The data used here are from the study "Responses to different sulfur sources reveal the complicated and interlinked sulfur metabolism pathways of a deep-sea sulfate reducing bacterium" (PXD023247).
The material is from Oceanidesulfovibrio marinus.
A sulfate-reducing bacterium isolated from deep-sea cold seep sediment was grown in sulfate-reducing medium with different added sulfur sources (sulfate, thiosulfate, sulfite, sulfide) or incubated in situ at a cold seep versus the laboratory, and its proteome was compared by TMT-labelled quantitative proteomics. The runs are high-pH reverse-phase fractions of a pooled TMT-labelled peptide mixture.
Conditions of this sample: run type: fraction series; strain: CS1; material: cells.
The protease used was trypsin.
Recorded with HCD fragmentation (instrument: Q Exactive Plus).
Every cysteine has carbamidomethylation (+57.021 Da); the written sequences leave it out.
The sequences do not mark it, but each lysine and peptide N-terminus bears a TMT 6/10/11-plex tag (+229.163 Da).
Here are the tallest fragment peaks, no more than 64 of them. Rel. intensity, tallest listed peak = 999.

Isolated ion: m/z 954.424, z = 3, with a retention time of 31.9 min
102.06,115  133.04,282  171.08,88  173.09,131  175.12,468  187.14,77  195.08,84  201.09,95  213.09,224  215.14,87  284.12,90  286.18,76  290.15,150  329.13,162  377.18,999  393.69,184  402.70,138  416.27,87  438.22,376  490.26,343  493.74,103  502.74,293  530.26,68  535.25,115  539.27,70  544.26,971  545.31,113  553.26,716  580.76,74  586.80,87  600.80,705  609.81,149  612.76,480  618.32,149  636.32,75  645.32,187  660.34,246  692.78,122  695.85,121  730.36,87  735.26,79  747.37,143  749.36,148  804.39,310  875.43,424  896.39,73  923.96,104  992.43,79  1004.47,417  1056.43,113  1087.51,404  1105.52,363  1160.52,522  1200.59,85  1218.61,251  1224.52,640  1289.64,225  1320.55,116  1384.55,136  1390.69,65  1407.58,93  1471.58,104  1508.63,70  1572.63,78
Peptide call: SVEDSGAETLATSCPACM(ox)MQISDR
Certainty: good, 95%
Close rivals: none close
Modifications: oxidation on M18; Formula: C110[13C]4H190N31[15N]O45S4; Intensity explained: 65%; Taxon: Oceanidesulfovibrio marinus; Measured neutral mass: 2860.250 Da; Order not shown by the fragments: S1-V2, P15-A16
Fragment matches: y3 at 377.18, y10 at 1224.52, y10-CH4SO at 1160.52, y10(2+) at 612.76, y1 at 175.12, b7 at 875.43, b8 at 1004.47, b9-H2O at 1087.51, b9 at 1105.52, y4 at 490.26, b6 at 804.39, C(cam) immonium at 133.04, b10 at 1218.61, b4 at 660.34, b11 at 1289.64, CPA internal at 329.13, y2 at 290.15, y5 at 618.32, y6 at 749.36, b5 at 747.37, y11 at 1384.55, AT internal at 173.09, y11(2+) at 692.78, y11-CH4SO at 1320.55, E immonium at 102.06, y8 at 1056.43, b3 at 545.31, y12 at 1471.58, AE internal at 201.09, y12-CH4SO at 1407.58, TL internal at 215.14, b2 at 416.27, b10-H2O at 1200.59, PACM(ox)MQ internal at 735.26, y8-CH4SO at 992.43, y13 at 1572.63, TL-CO internal at 187.14, TLA internal at 286.18, y10-CH4SO(2+) at 580.76, y7 at 896.39, y13-CH4SO at 1508.63, b12 at 1390.69